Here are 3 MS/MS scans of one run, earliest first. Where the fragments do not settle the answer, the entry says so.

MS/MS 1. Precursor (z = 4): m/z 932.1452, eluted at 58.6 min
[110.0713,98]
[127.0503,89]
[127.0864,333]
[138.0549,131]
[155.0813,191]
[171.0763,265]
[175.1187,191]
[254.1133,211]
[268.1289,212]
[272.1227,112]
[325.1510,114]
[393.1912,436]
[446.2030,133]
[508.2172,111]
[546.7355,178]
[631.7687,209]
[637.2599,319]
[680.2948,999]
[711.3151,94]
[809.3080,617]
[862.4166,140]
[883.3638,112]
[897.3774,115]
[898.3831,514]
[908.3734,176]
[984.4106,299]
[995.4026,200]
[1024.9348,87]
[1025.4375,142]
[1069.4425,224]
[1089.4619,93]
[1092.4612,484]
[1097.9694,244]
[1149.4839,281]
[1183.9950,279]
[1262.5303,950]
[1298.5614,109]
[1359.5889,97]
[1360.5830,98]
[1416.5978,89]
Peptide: GDP[Oxidation]GFQGAHGEP[Oxidation]GSRGEP[Oxidation]GEP[Oxidation]GTAGPP[Oxidation]GPSVGDEDSMR [0.35] or something else [0.65]
Marked peaks: imm H = 110.0713, int GP-28 = 127.0864, int GP = 155.0813, int P[Oxidation]G = 171.0763, y1 = 175.1187, int P[Oxidation]GT-18 = 254.1133, int GPP[Oxidation] = 268.1289, int P[Oxidation]GT = 272.1227, int GPP[Oxidation]G = 325.1510, y3 = 393.1912, int P[Oxidation]GFQ = 446.2030, y4 = 508.2172, y10^2 = 546.7355, y12^2 = 631.7687, y5 = 637.2599, y13^2 = 680.2948, y7 = 809.3080, b9 = 883.3638, y8 = 908.3734, b20^2 = 984.4106, y9 = 995.4026, y10 = 1092.4612, y11 = 1149.4839, b25^2 = 1183.9950, y12 = 1262.5303, y13 = 1359.5889, y13 iso1 = 1360.5830, y14 = 1416.5978

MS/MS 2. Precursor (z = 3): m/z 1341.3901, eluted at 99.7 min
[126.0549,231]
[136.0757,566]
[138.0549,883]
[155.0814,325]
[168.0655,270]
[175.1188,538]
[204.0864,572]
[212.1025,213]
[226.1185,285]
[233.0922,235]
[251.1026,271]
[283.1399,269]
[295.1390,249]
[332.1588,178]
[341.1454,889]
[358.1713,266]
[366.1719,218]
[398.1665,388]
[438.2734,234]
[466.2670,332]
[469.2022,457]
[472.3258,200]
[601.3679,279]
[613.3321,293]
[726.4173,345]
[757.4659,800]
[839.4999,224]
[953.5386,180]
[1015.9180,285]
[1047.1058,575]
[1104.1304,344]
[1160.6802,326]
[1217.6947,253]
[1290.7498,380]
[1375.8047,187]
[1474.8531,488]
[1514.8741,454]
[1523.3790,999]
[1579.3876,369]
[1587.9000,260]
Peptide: YSVTGPGADQ[Deamidated]PPTGIFIINPISGQLSVTKPLDRELIAR [0.90]
Modified residues: deamidation on Q10
Marked peaks: imm Y = 136.0757, int GP = 155.0814, y1 = 175.1188, int NP = 212.1025, int PGA = 226.1185, b2-18 = 233.0922, b2 = 251.1026, int GPGA = 283.1399, b3-18 = 332.1588, int PGAD = 341.1454, int IINP = 438.2734, int PPTGI = 466.2670, y4 = 472.3258, y5 = 601.3679, int PPTGIF = 613.3321, y6 = 757.4659, y19^2 = 1047.1058, y20^2 = 1104.1304, y21^2 = 1160.6802, y23^2 = 1290.7498, y25^2 = 1375.8047, y27^2 = 1474.8531, y28-17^2 = 1514.8741, y28^2 = 1523.3790, y29-17^2 = 1579.3876, y29^2 = 1587.9000

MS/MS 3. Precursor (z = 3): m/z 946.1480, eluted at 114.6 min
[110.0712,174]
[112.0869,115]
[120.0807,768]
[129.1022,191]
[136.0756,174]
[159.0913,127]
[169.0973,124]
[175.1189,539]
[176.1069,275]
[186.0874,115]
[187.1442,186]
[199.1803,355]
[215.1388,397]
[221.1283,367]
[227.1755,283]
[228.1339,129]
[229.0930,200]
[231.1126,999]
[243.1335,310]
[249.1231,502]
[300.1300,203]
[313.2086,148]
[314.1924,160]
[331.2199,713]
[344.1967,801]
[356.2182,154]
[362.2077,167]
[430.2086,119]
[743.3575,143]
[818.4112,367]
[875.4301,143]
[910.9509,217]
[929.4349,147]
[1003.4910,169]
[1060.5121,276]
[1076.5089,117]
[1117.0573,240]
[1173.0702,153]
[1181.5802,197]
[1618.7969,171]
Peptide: FTLLELNNAANPAFNLFWAGWDRR [0.90]
Modified residues: none
Marked peaks: imm R-17 = 112.0869, imm F = 120.0807, imm W = 159.0913, int PA = 169.0973, y1 = 175.1189, int NA = 186.0874, int TL-28 = 187.1442, int LL-28 = 199.1803, int TL = 215.1388, a2 = 221.1283, int LL = 227.1755, int LN = 228.1339, int NN = 229.0930, b2-18 = 231.1126, int LE = 243.1335, b2 = 249.1231, int NNA = 300.1300, y2-18 = 313.2086, y2-17 = 314.1924, y2 = 331.2199, b3-18 = 344.1967, int LLE = 356.2182, b3 = 362.2077, int NPAF = 430.2086, y6-17 = 743.3575, y13^2 = 818.4112, y14^2 = 875.4301, y15^2 = 910.9509, y7-17 = 929.4349, y17^2 = 1003.4910, y18^2 = 1060.5121, y8-17 = 1076.5089, y19^2 = 1117.0573, y20-17^2 = 1173.0702, y20^2 = 1181.5802, y13-17 = 1618.7969

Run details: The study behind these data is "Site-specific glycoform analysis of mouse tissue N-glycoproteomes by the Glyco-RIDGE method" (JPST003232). Sample species: Mus musculus. The study maps site-specific N-glycoforms across six mouse tissues (kidney, liver, pancreas, spleen, stomach, testis) to compare glycan heterogeneity between tissues. It uses an MS1-based glycopeptide detection method (Glyco-RIDGE). Glycopeptides were desialylated and some were fractionated on reversed-phase (ODS) before LC-MS. Experimental condition: material: liver. Proteins were cut into peptides with trypsin. MS used: LTQ Orbitrap Velos.